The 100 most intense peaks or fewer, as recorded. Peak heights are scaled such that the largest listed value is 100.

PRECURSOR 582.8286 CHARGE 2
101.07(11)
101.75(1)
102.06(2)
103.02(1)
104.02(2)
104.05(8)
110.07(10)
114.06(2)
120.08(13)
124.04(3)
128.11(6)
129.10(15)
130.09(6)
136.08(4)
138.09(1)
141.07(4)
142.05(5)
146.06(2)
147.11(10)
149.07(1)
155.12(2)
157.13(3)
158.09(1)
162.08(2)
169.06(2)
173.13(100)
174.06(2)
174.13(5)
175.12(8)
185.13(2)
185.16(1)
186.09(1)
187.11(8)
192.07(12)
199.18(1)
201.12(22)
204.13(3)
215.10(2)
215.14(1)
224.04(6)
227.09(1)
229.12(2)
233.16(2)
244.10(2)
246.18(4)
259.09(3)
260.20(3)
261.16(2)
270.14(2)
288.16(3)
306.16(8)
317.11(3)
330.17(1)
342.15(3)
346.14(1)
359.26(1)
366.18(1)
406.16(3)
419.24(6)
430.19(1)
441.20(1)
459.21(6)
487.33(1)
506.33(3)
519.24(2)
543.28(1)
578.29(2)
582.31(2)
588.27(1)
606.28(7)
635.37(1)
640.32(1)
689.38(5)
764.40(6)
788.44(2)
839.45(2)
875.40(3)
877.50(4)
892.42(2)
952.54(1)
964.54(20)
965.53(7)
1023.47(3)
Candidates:
1. TVSLEEFIVK | 99%
Chemical formula: C54H89N11O17
Mass error: -1.0 ppm
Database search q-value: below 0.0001
Neutral mass: 1163.643 Da
Order not fixed by the main ion series: T1-V2
Marked peaks:
102.06,imm E
120.08,imm F
129.10,y1-18
130.09,y1-17
147.11,y1
173.13,a2
174.13,a2 iso1
187.11,int VS
201.12,b2
233.16,int FI-28
246.18,y2
259.09,int EE
261.16,int FI
270.14,b3-18
288.16,b3
330.17,int SLE
359.26,y3
406.16,int EEF
459.21,int SLEE
506.33,y4
635.37,y5
764.40,y6
877.50,y7
964.54,y8

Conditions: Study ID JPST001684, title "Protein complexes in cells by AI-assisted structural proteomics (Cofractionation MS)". Organism of origin: Bacillus subtilis subsp. subtilis str. 168. Digestion was done with trypsin. The mass spectrometer used for acquisition was Q Exactive.